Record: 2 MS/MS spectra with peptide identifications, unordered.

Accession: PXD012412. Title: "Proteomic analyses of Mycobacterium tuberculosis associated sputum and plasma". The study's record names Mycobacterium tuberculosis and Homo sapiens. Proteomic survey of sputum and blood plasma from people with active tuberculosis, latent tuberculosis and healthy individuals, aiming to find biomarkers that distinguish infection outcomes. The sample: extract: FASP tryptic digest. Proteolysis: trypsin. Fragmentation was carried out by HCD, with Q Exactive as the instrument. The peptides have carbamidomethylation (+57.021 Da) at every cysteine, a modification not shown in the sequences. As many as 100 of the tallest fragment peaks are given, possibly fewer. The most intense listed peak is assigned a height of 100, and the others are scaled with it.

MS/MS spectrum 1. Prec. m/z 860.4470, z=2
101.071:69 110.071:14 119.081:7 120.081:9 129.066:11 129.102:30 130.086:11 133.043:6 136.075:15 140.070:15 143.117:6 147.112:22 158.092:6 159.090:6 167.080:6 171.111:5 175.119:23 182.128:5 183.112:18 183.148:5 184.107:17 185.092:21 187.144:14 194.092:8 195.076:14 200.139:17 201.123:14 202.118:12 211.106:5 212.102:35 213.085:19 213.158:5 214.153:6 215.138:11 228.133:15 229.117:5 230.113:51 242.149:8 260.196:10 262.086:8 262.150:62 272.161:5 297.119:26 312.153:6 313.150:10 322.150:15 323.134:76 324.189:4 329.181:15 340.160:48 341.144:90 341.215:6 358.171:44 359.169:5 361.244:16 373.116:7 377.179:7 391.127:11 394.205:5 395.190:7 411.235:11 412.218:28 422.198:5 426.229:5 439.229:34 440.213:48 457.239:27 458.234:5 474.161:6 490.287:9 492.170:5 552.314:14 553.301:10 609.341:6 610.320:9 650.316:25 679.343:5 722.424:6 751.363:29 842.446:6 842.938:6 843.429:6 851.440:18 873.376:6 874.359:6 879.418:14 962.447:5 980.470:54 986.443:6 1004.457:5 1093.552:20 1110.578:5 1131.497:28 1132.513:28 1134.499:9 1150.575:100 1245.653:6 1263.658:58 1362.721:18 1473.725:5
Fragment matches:
1150.58	y10
341.14	b3-NH3
101.07	a1
1263.66	y11
980.47	y8
230.11	b2
440.21	y7^2+
340.16	b3-H2O
358.17	b3
212.10	b2-H2O
439.23	b4-H2O
129.10	y1-H2O
751.36	y6
457.24	b4
650.32	y5
147.11	y1
1093.55	y9
213.09	b2-NH3
851.44	parent-H2O^2+
1362.72	y12
200.14	QV-CO internal
361.24	y3
228.13	QV internal
329.18	TQV internal
187.14	LT-CO internal
879.42	y7
552.31	b5-H2O
202.12	a2
130.09	y1-NH3
391.13	TCE internal
215.14	LT internal
553.30	b5-NH3
260.20	y2
610.32	b6-NH3
490.29	y4
262.09	TC internal
373.12	TCE-H2O internal
722.42	b7-H2O
143.12	LG-CO internal
341.22	QVL internal
133.04	imm C(cam)
1245.65	y11-H2O
171.11	LG internal
213.16	VL internal
272.16	GLT internal
Candidate: QTQVLGLTQTCETLK 99%
Chemical formula: C72H126N20O26S | Monoisotopic mass: 1718.8873 Da | Protein's organism: Homo sapiens | Residues whose order the peaks leave open: Q1-T2

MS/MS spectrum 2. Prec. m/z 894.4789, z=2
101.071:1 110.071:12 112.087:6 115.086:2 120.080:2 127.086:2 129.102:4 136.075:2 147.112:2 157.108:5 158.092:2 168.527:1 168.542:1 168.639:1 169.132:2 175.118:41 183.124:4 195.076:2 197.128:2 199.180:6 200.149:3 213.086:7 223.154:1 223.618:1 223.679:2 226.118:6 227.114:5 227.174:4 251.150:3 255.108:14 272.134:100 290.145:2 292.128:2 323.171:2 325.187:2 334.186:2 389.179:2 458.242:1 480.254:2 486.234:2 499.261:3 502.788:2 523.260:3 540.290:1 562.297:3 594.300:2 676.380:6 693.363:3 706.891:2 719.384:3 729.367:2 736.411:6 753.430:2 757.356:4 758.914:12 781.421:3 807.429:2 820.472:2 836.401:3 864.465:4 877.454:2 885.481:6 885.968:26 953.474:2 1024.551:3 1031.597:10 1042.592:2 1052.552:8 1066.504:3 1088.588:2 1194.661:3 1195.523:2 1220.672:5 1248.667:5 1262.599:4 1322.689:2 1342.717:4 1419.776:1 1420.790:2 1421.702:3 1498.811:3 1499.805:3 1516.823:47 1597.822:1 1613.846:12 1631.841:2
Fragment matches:
272.13	b2
1516.82	y13
175.12	y1
885.97	parent-NH3^2+
255.11	b2-NH3
110.07	imm H
758.91	y13^2+
1613.85	b14
1031.60	y9
1052.55	b9
213.09	DP internal
736.41	y6
226.12	PQ internal
885.48	parent-H2O^2+
112.09	imm R-NH3
157.11	y1-H2O
1248.67	b11
1220.67	a11
757.36	b6
1499.81	y13-NH3
1024.55	a9
836.40	b7-H2O
523.26	y4-NH3
719.38	y6-NH3
693.36	b12^2+
1194.66	y10
1498.81	b13
251.15	HL internal
562.30	PVHLD internal
729.37	a6
158.09	y1-NH3
136.08	imm Y
169.13	PV-CO internal
486.23	PPQY internal
334.19	PVH internal
1631.84	y14
594.30	b5
323.17	PPQ internal
807.43	b14^2+
953.47	b8
292.13	QY internal
290.15	y2
197.13	PV internal
389.18	PQY internal
101.07	imm Q
1419.78	y12
540.29	y4
223.15	HL-CO internal
Candidate: RDPPQYPVVPVHLDR 99%
Chemical formula: C81H126N24O22 | Monoisotopic mass: 1786.9479 Da | Protein's organism: Homo sapiens | Residues whose order the peaks leave open: P4-Q5, P7-V8, P10-V11